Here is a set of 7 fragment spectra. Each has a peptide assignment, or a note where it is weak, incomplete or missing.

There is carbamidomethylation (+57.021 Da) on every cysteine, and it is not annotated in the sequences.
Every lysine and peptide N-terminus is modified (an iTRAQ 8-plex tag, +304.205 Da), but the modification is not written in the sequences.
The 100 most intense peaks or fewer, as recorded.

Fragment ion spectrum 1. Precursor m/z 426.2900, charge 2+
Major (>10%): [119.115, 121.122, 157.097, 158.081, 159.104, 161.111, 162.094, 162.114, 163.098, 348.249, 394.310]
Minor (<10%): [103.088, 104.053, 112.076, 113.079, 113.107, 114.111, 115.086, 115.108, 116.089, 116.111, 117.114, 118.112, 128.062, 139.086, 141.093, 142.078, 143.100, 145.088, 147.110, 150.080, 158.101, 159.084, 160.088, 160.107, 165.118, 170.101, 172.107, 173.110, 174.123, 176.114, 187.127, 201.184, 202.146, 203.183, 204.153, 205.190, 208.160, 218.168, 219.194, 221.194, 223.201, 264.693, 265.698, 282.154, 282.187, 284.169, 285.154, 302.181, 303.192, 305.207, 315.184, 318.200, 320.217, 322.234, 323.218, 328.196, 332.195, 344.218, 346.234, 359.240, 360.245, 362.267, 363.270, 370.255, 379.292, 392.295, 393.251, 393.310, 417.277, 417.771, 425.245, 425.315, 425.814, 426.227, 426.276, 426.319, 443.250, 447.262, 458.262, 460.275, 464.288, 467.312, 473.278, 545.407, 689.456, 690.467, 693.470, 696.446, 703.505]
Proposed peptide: no reliable match

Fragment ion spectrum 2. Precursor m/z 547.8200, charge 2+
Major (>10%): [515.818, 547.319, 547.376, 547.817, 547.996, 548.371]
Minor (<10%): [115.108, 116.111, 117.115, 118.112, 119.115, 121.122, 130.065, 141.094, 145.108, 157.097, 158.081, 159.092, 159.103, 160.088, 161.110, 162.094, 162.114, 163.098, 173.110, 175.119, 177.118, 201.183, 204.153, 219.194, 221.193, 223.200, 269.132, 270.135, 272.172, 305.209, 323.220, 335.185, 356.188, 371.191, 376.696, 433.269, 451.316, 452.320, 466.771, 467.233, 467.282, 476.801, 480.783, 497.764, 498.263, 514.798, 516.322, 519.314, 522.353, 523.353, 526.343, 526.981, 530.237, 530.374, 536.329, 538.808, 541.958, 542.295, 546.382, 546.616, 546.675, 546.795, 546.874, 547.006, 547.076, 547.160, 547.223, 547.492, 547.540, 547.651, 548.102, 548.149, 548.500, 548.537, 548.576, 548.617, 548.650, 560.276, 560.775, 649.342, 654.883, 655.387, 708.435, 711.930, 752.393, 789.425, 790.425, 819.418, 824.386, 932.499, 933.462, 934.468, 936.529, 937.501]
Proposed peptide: unidentified

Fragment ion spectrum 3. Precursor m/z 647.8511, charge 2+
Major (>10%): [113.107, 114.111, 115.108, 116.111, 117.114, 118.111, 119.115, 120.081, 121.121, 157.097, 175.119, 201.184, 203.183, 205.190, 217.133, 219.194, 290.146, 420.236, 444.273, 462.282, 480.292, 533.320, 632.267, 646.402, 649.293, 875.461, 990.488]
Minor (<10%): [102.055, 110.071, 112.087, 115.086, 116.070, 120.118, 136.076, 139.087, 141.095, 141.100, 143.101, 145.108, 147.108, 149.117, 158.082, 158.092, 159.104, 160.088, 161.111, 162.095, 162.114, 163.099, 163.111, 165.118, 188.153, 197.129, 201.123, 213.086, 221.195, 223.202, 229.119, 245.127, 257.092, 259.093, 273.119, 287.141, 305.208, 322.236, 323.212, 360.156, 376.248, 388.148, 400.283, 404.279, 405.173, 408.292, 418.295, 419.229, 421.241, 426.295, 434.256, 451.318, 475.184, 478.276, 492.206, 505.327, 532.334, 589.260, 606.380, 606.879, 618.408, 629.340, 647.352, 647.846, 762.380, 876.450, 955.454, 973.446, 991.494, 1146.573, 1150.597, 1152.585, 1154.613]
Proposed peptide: DLLPFDDR
Chance of being right: 85%
Formula: C51[13C]7H91N14[15N]O18; Calculated mass: 1293.6872 Da; Backbone bonds with an ion: 5 of 7; Protein: Cytidyltransferase-like domain-containing protein (PTTT1_LOCUS33642, A0A8J9S908); Position in protein: 71-78; Protein's organism: Phaeodactylum tricornutum
Peaks accounted for:
ion	m/z
imm. R-17	112.087
reporter ion	113.107
reporter ion	114.111
reporter ion	115.108
reporter ion	116.111
reporter ion	117.114
reporter ion	118.111
reporter ion	119.115
reporter ion	120.118
reporter ion	121.121
y1-17	158.092
y1	175.119
y2-17	273.119
y2	290.146
internal-PFD	360.156
y3-17	388.148
y3	405.173
b1	420.236
b1 iso1	421.241
internal-PFDD	475.184
a2	505.327
b2	533.320
a3	618.408
y5-17	632.267
y6	762.380
y7	875.461

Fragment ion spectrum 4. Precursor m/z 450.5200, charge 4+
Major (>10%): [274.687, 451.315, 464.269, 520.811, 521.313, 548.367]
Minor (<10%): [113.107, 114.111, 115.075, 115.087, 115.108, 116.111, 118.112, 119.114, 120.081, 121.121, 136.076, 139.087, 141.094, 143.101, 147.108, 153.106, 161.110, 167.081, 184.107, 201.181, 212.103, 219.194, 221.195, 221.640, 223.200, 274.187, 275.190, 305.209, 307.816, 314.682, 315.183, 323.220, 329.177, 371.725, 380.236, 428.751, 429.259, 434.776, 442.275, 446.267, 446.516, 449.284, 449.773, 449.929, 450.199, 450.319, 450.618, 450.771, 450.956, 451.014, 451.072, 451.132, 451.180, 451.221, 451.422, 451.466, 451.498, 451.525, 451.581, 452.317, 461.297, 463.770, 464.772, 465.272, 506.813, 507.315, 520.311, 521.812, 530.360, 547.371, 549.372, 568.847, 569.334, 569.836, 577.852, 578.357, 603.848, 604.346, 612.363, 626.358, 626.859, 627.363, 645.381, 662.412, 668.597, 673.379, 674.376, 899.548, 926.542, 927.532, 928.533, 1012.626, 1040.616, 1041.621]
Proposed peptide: RFTFALPNPK
Chance of being right: 85%
Formula: C71[13C]14H135N21[15N]2O19; Calculated mass: 1798.0715 Da; Backbone bonds with an ion: 5 of 9; Protein: FAD-binding FR-type domain-containing protein (PTTT1_LOCUS34987, A0A8J9SAR5); Position in protein: 19-28; Protein's organism: Phaeodactylum tricornutum
Peaks accounted for:
ion	m/z
reporter ion	113.107
reporter ion	114.111
reporter ion	115.108
reporter ion	116.111
reporter ion	118.112
reporter ion	119.114
reporter ion	121.121
internal-PN-28	184.107
internal-PN	212.103
y2(2+)	274.687
y2(2+) iso1	275.190
intact tag	305.209
y4-17(2+)	371.725
y4(2+)	380.236
b4(2+)	428.751
parent-17(4+)	446.267
parent-17(4+) iso1	446.516
b5(2+)	464.269
b5(2+) iso1	464.772
b5(2+) iso2	465.272
b6(2+)	520.811
b6(2+) iso1	521.313
b6(2+) iso2	521.812
y2-18	530.360
y2	548.367
y2 iso1	549.372
b7(2+)	569.334
b7(2+) iso1	569.836
b8(2+)	626.358
b8(2+) iso1	626.859
b8(2+) iso2	627.363
y3-17	645.381
y3	662.412
b5	927.532
b5 iso1	928.533
a6	1012.626
b6	1040.616
b6 iso1	1041.621

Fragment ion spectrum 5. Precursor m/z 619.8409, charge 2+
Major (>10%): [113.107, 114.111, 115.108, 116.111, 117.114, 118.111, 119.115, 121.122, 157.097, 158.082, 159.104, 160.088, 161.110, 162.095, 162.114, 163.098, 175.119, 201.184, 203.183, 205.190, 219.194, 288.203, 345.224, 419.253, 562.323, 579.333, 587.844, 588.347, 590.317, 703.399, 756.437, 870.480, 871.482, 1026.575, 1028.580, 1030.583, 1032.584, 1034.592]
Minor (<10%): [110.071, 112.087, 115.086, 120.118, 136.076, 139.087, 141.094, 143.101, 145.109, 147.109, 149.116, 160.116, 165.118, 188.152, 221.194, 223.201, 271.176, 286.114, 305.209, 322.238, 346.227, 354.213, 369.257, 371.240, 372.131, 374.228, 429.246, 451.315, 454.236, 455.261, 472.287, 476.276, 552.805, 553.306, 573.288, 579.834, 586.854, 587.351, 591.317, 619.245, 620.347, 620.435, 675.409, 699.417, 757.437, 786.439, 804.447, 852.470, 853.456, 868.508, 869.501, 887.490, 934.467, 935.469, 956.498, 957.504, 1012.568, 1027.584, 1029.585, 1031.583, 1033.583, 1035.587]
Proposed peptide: NGNITM(+15.99)LR
Chance of being right: 90%
Formula: C44[13C]7H91N16[15N]O16S; Calculated mass: 1237.6756 Da; Backbone bonds with an ion: 7 of 7; Protein: Uncharacterized protein (PTTT1_LOCUS54474, A0A8J9SI47); Position in protein: 357-364; Protein's organism: Phaeodactylum tricornutum
Peaks accounted for:
ion	m/z
imm. R-17	112.087
reporter ion	113.107
reporter ion	114.111
reporter ion	115.108
reporter ion	116.111
reporter ion	117.114
reporter ion	118.111
reporter ion	119.115
reporter ion	120.118
reporter ion	121.122
y1	175.119
y2-17	271.176
y2	288.203
intact tag	305.209
y3-64	371.240
b1	419.253
y4-64	472.287
b2	476.276
a3	562.323
b3-17	573.288
parent-64(2+)	587.844
parent-64(2+) iso1	588.347
b3	590.317
b3 iso1	591.317
a4	675.409
b4	703.399
y7-64	756.437
y7-64 iso1	757.437
b5-18	786.439
b5	804.447
b6-64	887.490
b6-17	934.467
b6-17 iso1	935.469

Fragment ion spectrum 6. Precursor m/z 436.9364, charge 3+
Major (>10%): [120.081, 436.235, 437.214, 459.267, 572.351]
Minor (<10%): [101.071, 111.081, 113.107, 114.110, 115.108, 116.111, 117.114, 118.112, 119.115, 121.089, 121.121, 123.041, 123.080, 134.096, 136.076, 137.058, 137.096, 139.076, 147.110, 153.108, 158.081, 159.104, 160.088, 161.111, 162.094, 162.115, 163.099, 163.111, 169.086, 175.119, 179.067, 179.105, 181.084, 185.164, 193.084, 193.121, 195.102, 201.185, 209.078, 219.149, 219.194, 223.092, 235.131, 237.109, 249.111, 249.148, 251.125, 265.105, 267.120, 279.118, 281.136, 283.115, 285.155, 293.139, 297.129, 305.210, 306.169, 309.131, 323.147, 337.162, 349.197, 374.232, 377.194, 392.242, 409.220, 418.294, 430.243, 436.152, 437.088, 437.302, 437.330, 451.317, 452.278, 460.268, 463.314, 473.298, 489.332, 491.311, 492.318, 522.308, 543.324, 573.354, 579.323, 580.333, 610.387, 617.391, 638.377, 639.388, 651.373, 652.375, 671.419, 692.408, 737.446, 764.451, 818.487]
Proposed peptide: IAQIGLFSR
Chance of being right: 85%
Formula: C53[13C]7H101N16[15N]O15; Calculated mass: 1307.7868 Da; Backbone bonds with an ion: 7 of 8; Protein: TAP42-like protein (PHATRDRAFT_43438, B7FS86); Position in protein: 44-52; Protein's organism: Phaeodactylum tricornutum
Peaks accounted for:
ion	m/z
imm. Q	101.071
reporter ion	113.107
reporter ion	114.110
reporter ion	115.108
reporter ion	116.111
reporter ion	117.114
reporter ion	118.112
reporter ion	119.115
reporter ion	121.121
y1	175.119
intact tag	305.210
y3	409.220
b1	418.294
b2	489.332
y4	522.308
y5	579.323
b3	617.391
y6	692.408

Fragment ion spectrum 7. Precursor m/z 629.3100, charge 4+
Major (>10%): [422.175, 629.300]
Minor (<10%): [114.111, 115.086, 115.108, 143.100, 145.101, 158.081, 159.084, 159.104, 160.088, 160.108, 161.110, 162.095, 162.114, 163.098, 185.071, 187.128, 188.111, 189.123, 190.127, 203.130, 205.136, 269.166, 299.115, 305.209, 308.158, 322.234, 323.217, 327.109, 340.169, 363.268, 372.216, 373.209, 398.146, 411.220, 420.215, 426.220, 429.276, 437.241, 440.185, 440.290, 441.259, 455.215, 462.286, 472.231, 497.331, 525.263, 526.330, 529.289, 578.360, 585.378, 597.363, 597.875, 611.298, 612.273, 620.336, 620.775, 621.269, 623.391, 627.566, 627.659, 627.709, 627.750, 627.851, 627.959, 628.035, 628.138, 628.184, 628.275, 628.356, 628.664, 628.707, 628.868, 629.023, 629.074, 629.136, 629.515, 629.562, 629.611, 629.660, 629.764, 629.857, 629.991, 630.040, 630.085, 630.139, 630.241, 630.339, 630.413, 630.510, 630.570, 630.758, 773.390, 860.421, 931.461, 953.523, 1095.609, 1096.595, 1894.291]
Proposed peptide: unknown

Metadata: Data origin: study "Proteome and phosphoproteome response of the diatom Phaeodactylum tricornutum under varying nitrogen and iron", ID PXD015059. Sampled organism(s): Phaeodactylum tricornutum. Cleavage enzyme: trypsin. Which instrument? LTQ Orbitrap Velos.